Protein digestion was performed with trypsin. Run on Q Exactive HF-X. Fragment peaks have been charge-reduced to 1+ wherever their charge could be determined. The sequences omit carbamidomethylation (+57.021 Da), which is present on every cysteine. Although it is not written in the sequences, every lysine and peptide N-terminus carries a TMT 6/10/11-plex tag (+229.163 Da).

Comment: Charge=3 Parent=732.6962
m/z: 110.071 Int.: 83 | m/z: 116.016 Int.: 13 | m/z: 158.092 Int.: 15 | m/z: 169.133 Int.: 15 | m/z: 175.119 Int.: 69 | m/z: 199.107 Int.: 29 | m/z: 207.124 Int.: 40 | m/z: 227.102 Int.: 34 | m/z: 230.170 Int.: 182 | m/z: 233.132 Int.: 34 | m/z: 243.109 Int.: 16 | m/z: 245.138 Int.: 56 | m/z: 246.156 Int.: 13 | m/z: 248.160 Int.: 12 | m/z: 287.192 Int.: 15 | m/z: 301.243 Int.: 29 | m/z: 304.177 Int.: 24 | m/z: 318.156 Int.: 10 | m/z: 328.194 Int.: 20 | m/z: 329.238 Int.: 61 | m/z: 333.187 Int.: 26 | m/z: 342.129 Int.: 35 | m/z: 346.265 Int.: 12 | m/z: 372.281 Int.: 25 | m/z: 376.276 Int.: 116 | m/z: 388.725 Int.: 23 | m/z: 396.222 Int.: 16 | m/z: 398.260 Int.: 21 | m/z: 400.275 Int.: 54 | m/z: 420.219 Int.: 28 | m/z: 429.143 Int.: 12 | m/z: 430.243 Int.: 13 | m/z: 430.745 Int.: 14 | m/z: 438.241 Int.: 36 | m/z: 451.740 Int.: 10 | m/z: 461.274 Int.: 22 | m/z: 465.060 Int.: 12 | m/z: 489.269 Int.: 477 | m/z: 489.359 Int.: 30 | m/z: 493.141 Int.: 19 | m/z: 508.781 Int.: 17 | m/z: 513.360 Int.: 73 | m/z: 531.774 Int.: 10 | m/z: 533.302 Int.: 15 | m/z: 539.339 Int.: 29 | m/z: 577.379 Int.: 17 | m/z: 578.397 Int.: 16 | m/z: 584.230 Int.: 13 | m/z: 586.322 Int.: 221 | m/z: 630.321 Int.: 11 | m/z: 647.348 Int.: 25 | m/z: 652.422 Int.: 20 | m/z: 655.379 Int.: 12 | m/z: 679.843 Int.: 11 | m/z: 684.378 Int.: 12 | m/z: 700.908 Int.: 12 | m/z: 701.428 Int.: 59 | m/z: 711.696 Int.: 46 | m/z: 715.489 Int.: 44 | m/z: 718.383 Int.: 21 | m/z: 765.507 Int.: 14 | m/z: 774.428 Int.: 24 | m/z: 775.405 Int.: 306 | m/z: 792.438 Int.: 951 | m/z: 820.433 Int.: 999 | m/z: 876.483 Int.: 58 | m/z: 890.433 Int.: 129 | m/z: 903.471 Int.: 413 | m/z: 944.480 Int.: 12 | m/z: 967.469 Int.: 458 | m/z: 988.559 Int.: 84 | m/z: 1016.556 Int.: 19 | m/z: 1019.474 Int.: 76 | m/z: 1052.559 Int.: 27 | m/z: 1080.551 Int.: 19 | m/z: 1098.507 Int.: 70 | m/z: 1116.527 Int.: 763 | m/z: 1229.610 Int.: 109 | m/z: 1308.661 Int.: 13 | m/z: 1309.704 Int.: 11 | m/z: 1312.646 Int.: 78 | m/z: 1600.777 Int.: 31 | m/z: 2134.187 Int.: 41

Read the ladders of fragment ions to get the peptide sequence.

Given a precursor m/z of 732.6962 and a charge of 3+, the neutral mass equals 2195.067 Da.

y series | from C-terminus | start H2O + H+ (19.018):
y1 175.119: +156.101 = R
y2 246.156: +71.037 = A
y3 333.187: +87.031 = S
y4 420.219: +87.032 = S
y5 533.302: +113.083 = L/I
y6 647.348: +114.046 = N
y7 718.383: +71.035 = A
y8 775.405: +57.022 = G
y9 890.433: +115.028 = D
y10 1019.474: +129.041 = E
y11 1116.527: +97.053 = P
y12 1229.610: +113.083 = L/I
The whole peptide (MH+) lies 966.46 above the last y ion, matching an unassigned stretch

From the N-terminus, the b series, with one proton (1.007) as its origin:
b1 329.238: +328.231 = V with the terminal +229.16
b2 489.269: +160.031 = C(+57.02)
b3 586.322: +97.053 = P
b5 820.433: +234.111 = perhaps A + Y, or F + S, or H + P (order unknown)
b6 967.469: +147.036 = M(+15.99)
b7 1080.551: +113.082 = L/I

Partial sequence: VCP<234.111>M(ox)LPEDGANLSSAR. Read L as L or I.

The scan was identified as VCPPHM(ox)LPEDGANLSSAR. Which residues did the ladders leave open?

PH weighs 234.112, for the gap of 234.111.
Calculated mass 2195.067 Da; observed 2195.067 Da.

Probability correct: 99%
Identified fragments: 110.071 is imm(H), 158.092 is y_1-NH3, 175.119 is y_1, 199.107 is PE-CO internal, 227.102 is PE internal, 230.170 is intact tag, 243.109 is GAN internal, 246.156 is y_2, 301.243 is a_1, 329.238 is b_1, 333.187 is y_3, 342.129 is PED internal, 420.219 is y_4, 461.274 is a_2, 489.269 is b_2, 531.774 is b_7-H2O^2, 533.302 is y_5, 584.230 is PEDGAN internal, 586.322 is b_3, 630.321 is y_6-NH3, 647.348 is y_6, 718.383 is y_7, 775.405 is y_8, 792.438 is a_5, 820.433 is b_5, 890.433 is y_9, 903.471 is b_6-CH4SO, 967.469 is b_6, 1016.556 is b_7-CH4SO, 1019.474 is y_10, 1052.559 is a_7, 1080.551 is b_7, 1098.507 is y_11-H2O, 1116.527 is y_11, 1229.610 is y_12, 1312.646 is y_13-CH4SO